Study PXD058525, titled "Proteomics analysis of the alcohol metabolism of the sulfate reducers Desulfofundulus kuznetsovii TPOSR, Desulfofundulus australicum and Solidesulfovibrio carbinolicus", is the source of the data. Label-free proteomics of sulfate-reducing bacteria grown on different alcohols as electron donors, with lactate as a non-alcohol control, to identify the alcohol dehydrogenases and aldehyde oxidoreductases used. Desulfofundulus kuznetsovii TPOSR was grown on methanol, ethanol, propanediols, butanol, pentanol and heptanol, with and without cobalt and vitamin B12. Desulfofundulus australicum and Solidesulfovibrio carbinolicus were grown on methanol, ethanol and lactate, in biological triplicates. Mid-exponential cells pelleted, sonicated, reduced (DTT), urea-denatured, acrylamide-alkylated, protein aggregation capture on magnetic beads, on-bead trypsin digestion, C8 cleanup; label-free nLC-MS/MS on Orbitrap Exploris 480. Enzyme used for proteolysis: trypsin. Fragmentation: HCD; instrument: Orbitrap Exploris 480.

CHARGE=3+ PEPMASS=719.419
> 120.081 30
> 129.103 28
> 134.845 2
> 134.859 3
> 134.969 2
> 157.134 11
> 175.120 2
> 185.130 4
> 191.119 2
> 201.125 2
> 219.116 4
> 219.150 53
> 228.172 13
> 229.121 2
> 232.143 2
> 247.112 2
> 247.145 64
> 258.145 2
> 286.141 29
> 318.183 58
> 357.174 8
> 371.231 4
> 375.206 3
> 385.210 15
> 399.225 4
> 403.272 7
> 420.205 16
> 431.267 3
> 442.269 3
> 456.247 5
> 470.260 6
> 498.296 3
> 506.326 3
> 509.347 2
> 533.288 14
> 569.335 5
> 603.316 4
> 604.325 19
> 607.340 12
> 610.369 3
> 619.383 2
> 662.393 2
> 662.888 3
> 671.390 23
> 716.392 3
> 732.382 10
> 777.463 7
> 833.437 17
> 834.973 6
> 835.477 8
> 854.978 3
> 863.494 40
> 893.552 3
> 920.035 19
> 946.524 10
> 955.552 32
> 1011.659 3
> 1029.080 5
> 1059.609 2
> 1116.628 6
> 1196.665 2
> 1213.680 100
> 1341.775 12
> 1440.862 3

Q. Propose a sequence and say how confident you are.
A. VFAIGDIVKPGLLTQAIGMGR
Confidence in the match: firm
Competing matches: none found

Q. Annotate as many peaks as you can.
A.
- imm F, 120.081
- int(AI-CO), 157.134
- y1, 175.120
- int(AI), 185.130
- int(FA-CO), 191.119
- int(DI-CO), 201.125
- int(FA), 219.116
- a2, 219.150
- int(VK), 228.172
- int(DI), 229.121
- y2, 232.143
- b2, 247.145
- int(IGD), 286.141
- b3, 318.183
- int(GDIV), 385.210
- int(IGDI), 399.225
- a4, 403.272
- y4, 420.205
- b4, 431.267
- y5, 533.288
- b6, 603.316
- y6, 604.325
- y12^2+, 607.340
- y13^2+, 671.390
- b7, 716.392
- y7, 732.382
- y15^2+, 777.463
- y8, 833.437
- y16^2+, 834.973
- y16^2+ isotope, 835.477
- y17-NH3^2+, 854.978
- y17^2+, 863.494
- y18^2+, 920.035
- y9, 946.524
- y19^2+, 955.552
- y20^2+, 1029.080
- y10, 1059.609
- y11, 1116.628
- y12-NH3, 1196.665
- y12, 1213.680
- y13, 1341.775
- y14, 1440.862